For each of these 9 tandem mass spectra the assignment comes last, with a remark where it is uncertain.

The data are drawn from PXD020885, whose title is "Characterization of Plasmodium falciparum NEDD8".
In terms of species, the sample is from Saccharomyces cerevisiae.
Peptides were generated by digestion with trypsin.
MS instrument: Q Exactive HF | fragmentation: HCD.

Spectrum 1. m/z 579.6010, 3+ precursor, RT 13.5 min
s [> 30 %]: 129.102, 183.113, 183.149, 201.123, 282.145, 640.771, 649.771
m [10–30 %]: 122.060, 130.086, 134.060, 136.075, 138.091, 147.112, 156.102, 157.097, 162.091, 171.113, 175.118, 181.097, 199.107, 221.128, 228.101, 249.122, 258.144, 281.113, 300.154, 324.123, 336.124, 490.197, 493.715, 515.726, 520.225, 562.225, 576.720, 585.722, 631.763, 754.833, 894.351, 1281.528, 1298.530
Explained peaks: 147.112 is y1 | 520.225 is y4 | 1298.530 is y10 | 649.771 is y10++ | 754.833 is y12++ | 129.102 is y1-H2O | 130.086 is y1-NH3 | 258.144 is y2-H2O | 1281.528 is y10-NH3 | 640.771 is y10-H2O++ | 201.123 is a2
Best candidate: EVPIPEEEKKDEEK, carrying a calcium ion in place of two protons (+37.947 Da) at an undetermined site
P(correct): 40%

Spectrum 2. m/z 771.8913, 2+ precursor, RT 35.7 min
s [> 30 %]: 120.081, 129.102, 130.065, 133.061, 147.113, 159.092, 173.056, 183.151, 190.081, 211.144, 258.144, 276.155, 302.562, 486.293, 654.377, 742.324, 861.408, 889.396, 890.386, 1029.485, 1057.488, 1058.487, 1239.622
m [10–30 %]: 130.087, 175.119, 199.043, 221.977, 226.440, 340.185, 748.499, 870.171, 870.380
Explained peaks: 147.113 is y1 | 276.155 is y2 | 486.293 is y4 | 654.377 is y6 | 742.324 is b7 | 889.396 is b8 | 1057.488 is b10 | 129.102 is y1-H2O | 130.087 is y1-NH3 | 258.144 is y2-H2O | 1029.485 is a10 | 340.185 is internal PIE | 120.081 is imm(F) | 1058.487 is b10 isotope
Best candidate: C(+57.02)RVN(-17.03)SAAFPAPIEK
P(correct): 35%

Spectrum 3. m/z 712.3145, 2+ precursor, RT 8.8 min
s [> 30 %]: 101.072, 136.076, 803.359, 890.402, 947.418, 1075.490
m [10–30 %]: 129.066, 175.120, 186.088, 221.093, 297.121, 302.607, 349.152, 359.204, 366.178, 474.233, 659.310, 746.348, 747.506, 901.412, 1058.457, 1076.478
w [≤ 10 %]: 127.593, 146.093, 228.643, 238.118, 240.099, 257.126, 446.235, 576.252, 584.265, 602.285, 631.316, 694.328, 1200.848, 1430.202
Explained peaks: 175.120 is y1 | 359.204 is y3 | 474.233 is y4 | 602.285 is y5 | 659.310 is y6 | 746.348 is y7 | 803.359 is y8 | 890.402 is y9 | 947.418 is y10 | 1075.490 is y11 | 221.093 is b2 | 349.152 is b3 | 1058.457 is y11-NH3 | 186.088 is internal GQ | 257.126 is internal QQ | 101.072 is imm(Q) | 136.076 is imm(Y)
Best candidate: YGQQGSGSGQS(+27.99)PSR
P(correct): 80%
Next best: YGQQGSGS(+27.99)GQSPSR (confidence 5%)
The site of the modification is ambiguous.

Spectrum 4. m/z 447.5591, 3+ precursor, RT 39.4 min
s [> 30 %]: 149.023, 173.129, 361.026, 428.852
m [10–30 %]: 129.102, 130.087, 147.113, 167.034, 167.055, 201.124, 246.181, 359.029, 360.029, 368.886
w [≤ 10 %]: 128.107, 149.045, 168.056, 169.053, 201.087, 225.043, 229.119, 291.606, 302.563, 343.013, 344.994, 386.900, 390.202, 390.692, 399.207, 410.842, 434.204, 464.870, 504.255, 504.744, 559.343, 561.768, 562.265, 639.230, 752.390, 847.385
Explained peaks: nothing assigned
Best candidate: not identified

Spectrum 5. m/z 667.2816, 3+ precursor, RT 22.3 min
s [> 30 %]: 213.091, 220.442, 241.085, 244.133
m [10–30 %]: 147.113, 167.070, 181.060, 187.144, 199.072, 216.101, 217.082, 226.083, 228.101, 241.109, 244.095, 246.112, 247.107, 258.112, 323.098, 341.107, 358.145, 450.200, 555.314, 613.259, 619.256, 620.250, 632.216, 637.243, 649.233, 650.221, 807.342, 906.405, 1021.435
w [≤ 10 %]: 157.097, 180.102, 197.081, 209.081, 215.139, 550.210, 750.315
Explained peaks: 147.113 is y1 | 450.200 is y3 | 613.259 is y4 | 750.315 is y5 | 807.342 is y6 | 906.405 is y7 | 1021.435 is y8 | 244.095 is b2 | 226.083 is b2-H2O | 341.107 is b3-H2O | 216.101 is a2
Best candidate: ENDQYDTLDVGHYC(+71.04)EK
P(correct): 75%

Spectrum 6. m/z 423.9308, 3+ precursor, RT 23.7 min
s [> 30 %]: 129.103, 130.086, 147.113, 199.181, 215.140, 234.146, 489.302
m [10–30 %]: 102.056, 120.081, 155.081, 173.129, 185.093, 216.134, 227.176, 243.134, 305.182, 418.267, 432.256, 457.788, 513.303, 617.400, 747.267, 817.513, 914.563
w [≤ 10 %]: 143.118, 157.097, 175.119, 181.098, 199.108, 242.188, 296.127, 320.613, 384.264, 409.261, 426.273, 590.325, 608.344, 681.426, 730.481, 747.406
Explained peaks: 147.113 is y1 | 234.146 is y2 | 305.182 is y3 | 418.267 is y4 | 489.302 is y5 | 617.400 is y6 | 730.481 is y7 | 817.513 is y8 | 409.261 is y8++ | 914.563 is y9 | 457.788 is y9++ | 227.176 is b2 | 129.103 is y1-H2O | 130.086 is y1-NH3 | 216.134 is y2-H2O | 513.303 is y10-H2O++ | 199.181 is a2 | 157.097 is internal PS-CO | 185.093 is internal PS | 215.140 is internal IE-CO | 242.188 is internal LK | 243.134 is internal IE | 384.264 is internal KALA | 426.273 is internal PSLK | 102.056 is imm(E)
Best candidate: IIEPSLKALASK
P(correct): 99%
Calculated monoisotopic mass: 1268.7704 Da; Specificity: one end was not made by the enzyme

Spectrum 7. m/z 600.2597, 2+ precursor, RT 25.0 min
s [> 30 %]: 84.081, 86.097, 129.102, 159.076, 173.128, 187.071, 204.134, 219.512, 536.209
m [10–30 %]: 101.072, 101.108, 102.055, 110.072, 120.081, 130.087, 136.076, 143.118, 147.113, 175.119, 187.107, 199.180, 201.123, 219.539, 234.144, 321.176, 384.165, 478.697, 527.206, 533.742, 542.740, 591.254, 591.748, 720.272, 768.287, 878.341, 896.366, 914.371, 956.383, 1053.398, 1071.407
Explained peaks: 147.113 is y1 | 204.134 is y2 | 914.371 is y8 | 542.740 is y10++ | 187.071 is b2 | 1053.398 is b10 | 129.102 is y1-H2O | 130.087 is y1-NH3 | 187.107 is y2-NH3 | 384.165 is y7-H2O++ | 896.366 is y8-H2O | 533.742 is y10-H2O++ | 159.076 is a2 | 591.254 is prec-H2O++ | 591.748 is prec-NH3++ | 84.081 is imm(K-NH3) | 86.097 is imm(L/I) | 101.108 is imm(K) | 102.055 is imm(E)
Best candidate: DAVEDLESVGK with a calcium ion in place of two protons (+37.947 Da); the site is not settled
P(correct): 90%

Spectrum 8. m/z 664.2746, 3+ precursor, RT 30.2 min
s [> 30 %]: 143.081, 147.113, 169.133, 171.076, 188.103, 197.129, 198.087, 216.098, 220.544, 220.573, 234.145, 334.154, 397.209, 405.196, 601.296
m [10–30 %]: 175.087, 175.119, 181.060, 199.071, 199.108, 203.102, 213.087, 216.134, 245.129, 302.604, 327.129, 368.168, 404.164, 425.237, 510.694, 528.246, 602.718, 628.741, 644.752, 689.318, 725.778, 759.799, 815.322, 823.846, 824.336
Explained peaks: 147.113 is y1 | 234.145 is y2 | 397.209 is y3 | 199.108 is y3++ | 528.246 is y4 | 725.778 is y12++ | 823.846 is y14++ | 216.098 is b2 | 216.134 is y2-H2O | 602.718 is y10-H2O++ | 815.322 is y14-NH3++ | 198.087 is b2-H2O | 199.071 is b2-NH3 | 327.129 is b3-H2O | 188.103 is a2 | 425.237 is internal PVLD
Best candidate: NTEPVLDSDGSYFMYSK and a calcium ion in place of two protons (+37.947 Da), position not fixed by the fragments
P(correct): 40%

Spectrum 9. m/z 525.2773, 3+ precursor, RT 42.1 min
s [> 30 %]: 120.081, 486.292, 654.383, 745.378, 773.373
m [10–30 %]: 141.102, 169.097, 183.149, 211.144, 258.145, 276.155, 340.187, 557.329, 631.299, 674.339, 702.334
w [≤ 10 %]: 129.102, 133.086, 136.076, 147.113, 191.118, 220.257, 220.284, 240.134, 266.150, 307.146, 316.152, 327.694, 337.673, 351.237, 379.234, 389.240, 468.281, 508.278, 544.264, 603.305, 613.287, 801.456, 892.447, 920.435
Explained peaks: 147.113 is y1 | 276.155 is y2 | 389.240 is y3 | 486.292 is y4 | 557.329 is y5 | 654.383 is y6 | 327.694 is y6++ | 801.456 is y7 | 544.264 is b4 | 631.299 is b5 | 316.152 is b5++ | 702.334 is b6 | 773.373 is b7 | 920.435 is b8 | 129.102 is y1-H2O | 258.145 is y2-H2O | 468.281 is y4-H2O | 613.287 is b5-H2O | 307.146 is b5-H2O++ | 603.305 is a5 | 674.339 is a6 | 745.378 is a7 | 892.447 is a8 | 141.102 is internal PA-CO | 169.097 is internal PA | 183.149 is internal PI-CO | 211.144 is internal PI | 266.150 is internal PAP | 340.187 is internal PIE | 379.234 is internal PAPI | 508.278 is internal PAPIE | 120.081 is imm(F)
Best candidate: C(+57.02)R(+14.02)VNSAAFPAPIEK
P(correct): 85%
Calculated monoisotopic mass: 1572.8082 Da